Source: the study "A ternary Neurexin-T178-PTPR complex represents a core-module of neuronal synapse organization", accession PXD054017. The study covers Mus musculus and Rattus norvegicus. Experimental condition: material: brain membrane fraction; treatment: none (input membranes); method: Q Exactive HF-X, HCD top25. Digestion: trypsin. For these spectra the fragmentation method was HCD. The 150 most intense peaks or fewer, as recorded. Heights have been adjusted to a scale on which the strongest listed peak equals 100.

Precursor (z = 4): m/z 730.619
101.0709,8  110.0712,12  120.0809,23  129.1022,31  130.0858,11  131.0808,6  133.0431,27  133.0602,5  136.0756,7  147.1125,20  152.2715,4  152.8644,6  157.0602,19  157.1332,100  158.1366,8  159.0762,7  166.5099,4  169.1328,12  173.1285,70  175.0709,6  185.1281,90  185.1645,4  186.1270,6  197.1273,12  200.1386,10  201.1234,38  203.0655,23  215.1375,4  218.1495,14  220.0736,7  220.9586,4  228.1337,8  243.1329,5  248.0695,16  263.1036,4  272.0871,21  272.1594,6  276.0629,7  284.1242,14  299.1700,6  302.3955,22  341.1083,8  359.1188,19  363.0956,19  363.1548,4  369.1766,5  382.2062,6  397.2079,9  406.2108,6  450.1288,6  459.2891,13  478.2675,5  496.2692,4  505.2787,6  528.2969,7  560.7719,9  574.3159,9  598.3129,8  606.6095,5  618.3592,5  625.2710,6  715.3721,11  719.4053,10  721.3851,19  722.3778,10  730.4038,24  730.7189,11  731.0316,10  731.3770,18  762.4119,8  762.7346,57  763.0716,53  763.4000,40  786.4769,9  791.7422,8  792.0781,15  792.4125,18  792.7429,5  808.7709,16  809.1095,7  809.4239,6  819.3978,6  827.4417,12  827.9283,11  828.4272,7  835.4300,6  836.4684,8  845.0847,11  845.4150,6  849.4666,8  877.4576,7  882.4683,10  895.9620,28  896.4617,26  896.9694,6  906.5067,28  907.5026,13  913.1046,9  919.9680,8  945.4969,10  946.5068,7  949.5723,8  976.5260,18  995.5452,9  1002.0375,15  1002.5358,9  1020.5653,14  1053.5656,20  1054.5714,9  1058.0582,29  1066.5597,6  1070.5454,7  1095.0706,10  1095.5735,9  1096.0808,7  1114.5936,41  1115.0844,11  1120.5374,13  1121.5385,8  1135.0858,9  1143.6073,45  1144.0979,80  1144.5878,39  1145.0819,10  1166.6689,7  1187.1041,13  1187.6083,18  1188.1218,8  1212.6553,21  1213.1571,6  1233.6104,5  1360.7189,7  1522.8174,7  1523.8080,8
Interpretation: LASDC(cam)SPGELVHMLNELFGKFDQIAK
Estimated confidence: confident
PTMs: carbamidomethylation on C5; Formula: C129H203N33O40S2; Calculated mass: 2918.4307 Da; Explained intensity: 66%; Cleavages seen: 20 of 25; Observed mass: 2918.447 Da
Labelled peaks: y(1) at 147.1125 | y(2) at 218.1495 | y(4) at 459.2891 | y(5) at 574.3159 | y(6) at 721.3851 | y(8) at 906.5067 | y(9) at 1053.5656 | y(10) at 1166.6689 | y(13) at 1522.8174 | y(14)^2 at 827.4417 | y(15)^2 at 895.9620 | y(16)^2 at 945.4969 | y(17)^2 at 1002.0375 | y(18)^2 at 1066.5597 | y(19)^2 at 1095.0706 | y(20)^2 at 1143.6073 | y(20)^3 at 762.7346 | y(21)^2 at 1187.1041 | y(21)^3 at 791.7422 | y(22)^3 at 845.0847 | b(2) at 185.1281 | b(3) at 272.1594 | y(1)-H2O at 129.1022 | y(1)-NH3 at 130.0858 | y(2)-H2O at 200.1386 | y(2)-NH3 at 201.1234 | y(18)-NH3^2 at 1058.0582 | y(20)-NH3^2 at 1135.0858 | b(4)-H2O at 369.1766 | a(2) at 157.1332 | internal AS-CO at 131.0808 | internal AS at 159.0762 | internal SD-CO at 175.0709 | internal GK at 186.1270 | internal SD at 203.0655 | internal EL-CO at 215.1375 | internal C(cam)S-CO at 220.0736 | internal LN at 228.1337 | internal EL at 243.1329 | internal C(cam)S at 248.0695 | internal FD at 263.1036 | internal DC(cam) at 276.0629 | internal PGE at 284.1242 | internal SDC(cam) at 363.0956 | internal PGEL at 397.2079 | internal SDC(cam)S at 450.1288 | internal PGELV at 496.2692 | imm. Q at 101.0709 | imm. H at 110.0712 | imm. F at 120.0809 | imm. C(cam) at 133.0431 | a(2) 13C at 158.1366 | y(6) 13C at 722.3778 | y(20)^3 13C at 763.0716 | y(20)^3 13C2 at 763.4000 | y(21)^3 13C at 792.0781 | y(21)^3 13C2 at 792.4125 | y(21)^3 13C3 at 792.7429 | y(22)^3 13C at 845.4150 | y(15)^2 13C at 896.4617 | y(15)^2 13C2 at 896.9694 | y(8) 13C at 907.5026 | y(17)^2 13C at 1002.5358 | y(9) 13C at 1054.5714 | y(19)^2 13C at 1095.5735 | y(19)^2 13C2 at 1096.0808 | y(20)^2 13C at 1144.0979 | y(20)^2 13C2 at 1144.5878 | y(20)^2 13C3 at 1145.0819 | y(21)^2 13C at 1187.6083 | y(21)^2 13C2 at 1188.1218 | y(13) 13C at 1523.8080
Looks chimeric with: TVIANPVLYLNNHIHDILYTIVQMK/4 at m/z 731.40, with y(3) at 406.2108 | y(4) at 505.2787 | y(5) at 618.3592 | y(6) at 719.4053 | y(7) at 882.4683 | y(8) at 995.5452 | y(11) at 1360.7189